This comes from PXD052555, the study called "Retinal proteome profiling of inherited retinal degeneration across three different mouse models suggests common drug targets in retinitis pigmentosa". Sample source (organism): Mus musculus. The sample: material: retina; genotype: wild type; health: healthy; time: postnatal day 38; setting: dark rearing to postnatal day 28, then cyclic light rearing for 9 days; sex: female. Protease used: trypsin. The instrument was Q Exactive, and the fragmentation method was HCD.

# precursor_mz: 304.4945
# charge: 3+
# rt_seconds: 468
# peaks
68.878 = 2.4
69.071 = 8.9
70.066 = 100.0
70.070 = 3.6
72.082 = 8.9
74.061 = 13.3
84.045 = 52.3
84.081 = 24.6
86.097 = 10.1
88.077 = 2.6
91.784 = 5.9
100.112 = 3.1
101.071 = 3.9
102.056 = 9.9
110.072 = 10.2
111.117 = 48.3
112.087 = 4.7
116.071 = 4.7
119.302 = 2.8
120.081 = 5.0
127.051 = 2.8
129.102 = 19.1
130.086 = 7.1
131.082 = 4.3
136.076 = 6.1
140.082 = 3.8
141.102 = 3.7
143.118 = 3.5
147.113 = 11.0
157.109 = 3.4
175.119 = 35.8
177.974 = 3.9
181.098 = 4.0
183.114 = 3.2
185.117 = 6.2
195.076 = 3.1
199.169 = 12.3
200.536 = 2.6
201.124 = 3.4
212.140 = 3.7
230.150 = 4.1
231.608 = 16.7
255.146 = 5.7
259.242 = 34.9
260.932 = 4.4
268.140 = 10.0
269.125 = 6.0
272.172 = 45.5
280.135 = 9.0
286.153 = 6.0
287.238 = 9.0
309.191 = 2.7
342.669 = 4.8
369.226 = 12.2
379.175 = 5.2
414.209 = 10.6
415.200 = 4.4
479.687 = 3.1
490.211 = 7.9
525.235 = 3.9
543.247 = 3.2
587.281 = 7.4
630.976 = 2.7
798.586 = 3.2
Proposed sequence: EREQPPR [0.70]
Ion assignments:
175.119: y1
272.172: y2
369.226: y3
185.117: y3++
286.153: b2
415.200: b3
543.247: b4
157.109: y1-H2O
255.146: y2-NH3
268.140: b2-H2O
269.125: b2-NH3
525.235: b4-H2O
102.056: a1
414.209: int(REQ)
70.066: Imm-P
84.045: Imm-E-H2O
101.071: Imm-Q
112.087: Imm-R-NH3